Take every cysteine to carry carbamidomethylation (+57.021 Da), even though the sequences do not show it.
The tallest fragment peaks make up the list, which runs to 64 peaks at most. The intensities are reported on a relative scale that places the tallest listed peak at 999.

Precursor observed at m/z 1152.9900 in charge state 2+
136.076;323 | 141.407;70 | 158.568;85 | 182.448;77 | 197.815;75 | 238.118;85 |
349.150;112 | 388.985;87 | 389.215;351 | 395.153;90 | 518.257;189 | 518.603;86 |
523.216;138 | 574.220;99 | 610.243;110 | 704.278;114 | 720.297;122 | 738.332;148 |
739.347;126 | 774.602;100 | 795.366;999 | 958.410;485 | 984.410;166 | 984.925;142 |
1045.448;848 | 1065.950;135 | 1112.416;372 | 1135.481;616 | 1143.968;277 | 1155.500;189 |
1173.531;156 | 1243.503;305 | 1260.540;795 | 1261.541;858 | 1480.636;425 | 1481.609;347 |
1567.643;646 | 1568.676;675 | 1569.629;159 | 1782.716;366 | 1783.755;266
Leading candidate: SSYGQSQSGYSQSYGGYENQK
Estimated confidence: 99%
PTMs: none; Formula: C97H137N27O39; Monoisotopic mass: 2303.9567 Da; Error: +3.8 ppm; Matched intensity: 67%; Backbone bonds with an ion: 14 of 20; Order not shown by the fragments: Q7-S8, G9-Y10, G16-Y17, N19-K21
Fragment ions:
136.076 imm Y
349.150 int. YGQ
389.215 y3
395.153 b4
518.257 y4
523.216 b5
610.243 b6
720.297 b7-H2O
738.332 y6
795.366 y7
958.410 y8
984.410 y18²⁺
1045.448 y9
1065.950 y19²⁺
1143.968 precursor-H2O²⁺
1155.500 y10-H2O
1173.531 y10
1243.503 b12-NH3
1260.540 y11
1261.541 y11 M+1
1480.636 y13
1567.643 b15

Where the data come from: Sample source (organism): Homo sapiens. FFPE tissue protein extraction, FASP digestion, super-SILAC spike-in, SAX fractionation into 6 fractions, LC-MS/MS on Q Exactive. Sample conditions: material: FFPE prostate tissue; extract: whole cell protein extract; method: super-SILAC spike-in, SAX fractionation, Q Exactive. Peptides were fragmented with HCD.